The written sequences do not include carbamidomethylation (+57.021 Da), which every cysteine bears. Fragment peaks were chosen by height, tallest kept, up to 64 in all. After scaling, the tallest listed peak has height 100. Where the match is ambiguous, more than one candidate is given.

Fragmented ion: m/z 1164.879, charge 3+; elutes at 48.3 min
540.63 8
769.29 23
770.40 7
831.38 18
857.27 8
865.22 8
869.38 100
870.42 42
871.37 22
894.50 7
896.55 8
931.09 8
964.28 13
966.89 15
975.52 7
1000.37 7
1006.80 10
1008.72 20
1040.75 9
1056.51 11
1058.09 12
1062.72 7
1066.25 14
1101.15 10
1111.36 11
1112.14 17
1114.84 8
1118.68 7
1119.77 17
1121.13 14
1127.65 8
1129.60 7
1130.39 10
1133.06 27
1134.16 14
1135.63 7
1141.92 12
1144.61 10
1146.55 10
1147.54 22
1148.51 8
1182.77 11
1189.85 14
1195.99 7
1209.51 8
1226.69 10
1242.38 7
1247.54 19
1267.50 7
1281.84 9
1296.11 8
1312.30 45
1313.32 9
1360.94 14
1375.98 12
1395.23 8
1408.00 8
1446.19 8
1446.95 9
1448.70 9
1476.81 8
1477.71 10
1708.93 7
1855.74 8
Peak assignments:
  869.38 y8
  1226.69 y12
  1008.72 y19++
  1066.25 y20++ +D
  1267.50 y23++ +DTW
  964.28 y26+++ +NDQ
  1006.80 y27+++ +K
  831.38 b7
  1476.81 b12
  1312.30 b23++
  1360.94 b24++ +P
  1056.51 b9-H2O
  1147.54 a10
  1448.70 a12
  1209.51 y22++ or y12-NH3
  870.42 y8 isotope
Suggested sequence: LNVFKNDQDTWDYTNPNLSGQGDPGSNPNKR isolated at M+1
ID confidence: more likely than not
Alternatives: LNVFKNDQ(deam)DTWDYTNPNLSGQGDPGSNPNKR (less likely)
The 1 Da shift has two readings: isotope or deamidation.

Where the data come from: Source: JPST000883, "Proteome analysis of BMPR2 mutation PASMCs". The sample was prepared from Mus musculus. For digestion, trypsin was used. The experiment used Orbitrap Fusion ETD as its mass spectrometer. Fragment m/z values are accurate only to about 0.5.